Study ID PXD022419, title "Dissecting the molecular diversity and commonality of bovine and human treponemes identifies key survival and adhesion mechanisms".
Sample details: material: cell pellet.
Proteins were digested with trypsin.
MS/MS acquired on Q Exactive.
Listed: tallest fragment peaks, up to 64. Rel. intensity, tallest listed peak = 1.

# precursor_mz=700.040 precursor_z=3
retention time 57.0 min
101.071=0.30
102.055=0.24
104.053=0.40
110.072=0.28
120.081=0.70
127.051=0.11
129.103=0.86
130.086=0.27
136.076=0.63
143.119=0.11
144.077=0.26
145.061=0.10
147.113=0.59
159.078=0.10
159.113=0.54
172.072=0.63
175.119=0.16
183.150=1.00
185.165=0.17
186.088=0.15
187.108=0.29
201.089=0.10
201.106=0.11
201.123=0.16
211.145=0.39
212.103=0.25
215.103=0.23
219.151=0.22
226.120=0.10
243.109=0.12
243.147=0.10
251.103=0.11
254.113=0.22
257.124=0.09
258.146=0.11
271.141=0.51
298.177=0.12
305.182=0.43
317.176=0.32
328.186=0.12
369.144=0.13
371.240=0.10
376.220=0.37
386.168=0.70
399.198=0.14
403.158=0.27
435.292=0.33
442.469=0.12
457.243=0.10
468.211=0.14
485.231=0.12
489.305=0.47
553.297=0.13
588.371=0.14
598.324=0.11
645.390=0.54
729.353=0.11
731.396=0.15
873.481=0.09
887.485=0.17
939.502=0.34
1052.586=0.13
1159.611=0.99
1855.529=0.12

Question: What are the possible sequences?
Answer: NGVDVIMPISGGANQGVIASAK
Probability: 0.99
Could also be: none found

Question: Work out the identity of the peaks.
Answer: {"Imm-Q": 101.07, "Imm-M": 104.05, "int(SG-H2O)": 127.05, "y1-H2O": 129.10, "y1-NH3": 130.09, "a2": 144.08, "int(SG)": 145.06, "y1": 147.11, "int(AS)": 159.08, "b2": 172.07, "int(PI-CO)": 183.15, "int(AN)": 186.09, "int(VD-CO)": 187.11, "y2-NH3": 201.12, "int(PI)": 211.15, "int(VD)": 215.10, "int(NQ)": 243.11, "a3": 243.15, "b3-NH3": 254.11, "int(ISG)": 258.15, "b3": 271.14, "int(PIS)": 298.18, "y3": 305.18, "int(DVI)": 328.19, "b4-NH3": 369.14, "y4": 376.22, "b4": 386.17, "int(NQGV)": 399.20, "a5": 457.24, "b5-NH3": 468.21, "b5": 485.23, "y5": 489.31, "y6": 588.37, "b6": 598.32, "y7": 645.39, "b7": 729.35, "b9": 939.50, "y13": 1159.61}

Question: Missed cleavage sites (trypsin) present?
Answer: Missed sites: 0.